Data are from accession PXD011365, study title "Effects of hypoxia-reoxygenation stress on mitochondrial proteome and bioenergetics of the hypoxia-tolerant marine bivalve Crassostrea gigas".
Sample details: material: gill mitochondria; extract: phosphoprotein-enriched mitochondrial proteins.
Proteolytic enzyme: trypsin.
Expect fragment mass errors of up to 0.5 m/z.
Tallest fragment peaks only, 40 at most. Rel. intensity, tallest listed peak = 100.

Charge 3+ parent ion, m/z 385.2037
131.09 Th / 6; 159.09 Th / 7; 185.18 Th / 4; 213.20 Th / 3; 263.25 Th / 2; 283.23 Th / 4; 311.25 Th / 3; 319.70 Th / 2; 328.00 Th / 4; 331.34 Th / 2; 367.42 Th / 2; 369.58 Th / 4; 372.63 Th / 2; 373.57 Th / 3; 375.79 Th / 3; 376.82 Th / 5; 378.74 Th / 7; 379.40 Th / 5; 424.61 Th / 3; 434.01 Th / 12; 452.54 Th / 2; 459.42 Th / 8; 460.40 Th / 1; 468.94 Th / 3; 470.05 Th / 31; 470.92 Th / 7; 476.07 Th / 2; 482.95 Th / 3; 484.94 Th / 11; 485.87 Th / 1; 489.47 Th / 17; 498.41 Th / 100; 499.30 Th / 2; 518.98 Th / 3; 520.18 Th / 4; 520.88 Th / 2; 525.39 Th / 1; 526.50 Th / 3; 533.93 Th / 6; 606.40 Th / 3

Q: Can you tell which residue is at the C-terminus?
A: R = arginine.

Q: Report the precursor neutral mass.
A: Result 1152.589 Da; calc: (m/z − 1.00728) × 3.

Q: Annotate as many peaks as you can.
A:
434.01,y7++
498.41,y8++ +E
533.93,y9++ +A
159.09,b2+ +SA
489.47,y8-H2O++
131.09,a2+

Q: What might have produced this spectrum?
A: SAEEVLNHVR (near certain)